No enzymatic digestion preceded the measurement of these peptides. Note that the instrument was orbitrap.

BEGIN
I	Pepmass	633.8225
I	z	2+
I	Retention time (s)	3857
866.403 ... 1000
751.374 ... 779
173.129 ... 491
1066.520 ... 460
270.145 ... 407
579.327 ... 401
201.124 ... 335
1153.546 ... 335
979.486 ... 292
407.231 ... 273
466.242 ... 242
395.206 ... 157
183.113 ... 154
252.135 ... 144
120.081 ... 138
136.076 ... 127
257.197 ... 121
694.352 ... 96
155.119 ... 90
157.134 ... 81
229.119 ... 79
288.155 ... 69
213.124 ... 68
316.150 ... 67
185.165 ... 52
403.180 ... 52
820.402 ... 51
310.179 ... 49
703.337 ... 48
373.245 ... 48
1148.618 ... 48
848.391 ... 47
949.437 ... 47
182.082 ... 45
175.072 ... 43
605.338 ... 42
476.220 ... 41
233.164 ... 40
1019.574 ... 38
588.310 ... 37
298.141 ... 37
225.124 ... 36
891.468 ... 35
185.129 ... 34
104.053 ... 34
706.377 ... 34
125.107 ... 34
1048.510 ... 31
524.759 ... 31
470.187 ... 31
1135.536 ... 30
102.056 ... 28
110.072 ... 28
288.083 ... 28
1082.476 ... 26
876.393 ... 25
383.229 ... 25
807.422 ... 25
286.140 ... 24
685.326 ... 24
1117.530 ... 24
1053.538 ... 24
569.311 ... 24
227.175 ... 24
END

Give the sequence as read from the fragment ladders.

From precursor m/z 633.8225 and charge 2+, the neutral mass comes to 1265.630 Da.

y-ion ladder, read starting at the C-terminus, from H2O plus a proton (19.018):
y1 182.082: +163.064 = Y
y3 395.206: +213.124 = a gap that fits G + R, or N + V (order open)
y4 466.242: +71.036 = A
y5 579.327: +113.085 = L/I
y6 694.352: +115.025 = D
y7 751.374: +57.022 = G
y8 866.403: +115.029 = D
y9 979.486: +113.083 = L/I
y10 1066.520: +87.034 = S
y11 1153.546: +87.026 = S
Remainder from the last y ion to MH+: 113.09 = L/I

b series, N-terminal residue first, counted from a proton (1.007):
b2 201.124: +200.117 = a gap that fits L/I + S, or T + V (order open)
b3 288.155: +87.031 = S

Combined: LSSLDGDLA[213.124]Y. These steps give only the mass of each gap. Any L could be I.

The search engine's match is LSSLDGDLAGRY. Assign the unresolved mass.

GR weighs 213.123, for the gap of 213.124.
Its calculated mass is 1265.625 Da, and the precursor gives 1265.630.

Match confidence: very strong, 99%
Peak assignments: 866.403 -> y8, 751.374 -> y7, 173.129 -> a2, 1066.520 -> y10, 270.145 -> b3-H2O, 579.327 -> y5, 201.124 -> b2, 1153.546 -> y11, 979.486 -> y9, 466.242 -> y4, 395.206 -> y3, 183.113 -> b2-H2O, 136.076 -> imm. Y, 694.352 -> y6, 157.134 -> internal-LA-CO, 229.119 -> internal-LD, 288.155 -> b3, 316.150 -> internal-SLD, 403.180 -> internal-SSLD, 848.391 -> y8-H2O, 182.082 -> y1, 175.072 -> internal-SS, 298.141 -> internal-SLD-H2O, 185.129 -> internal-LA, 1048.510 -> y10-H2O, 524.759 -> y10-H2O++, 1135.536 -> y11-H2O, 288.083 -> internal-DGD, 383.229 -> b4-H2O, 286.140 -> internal-LDG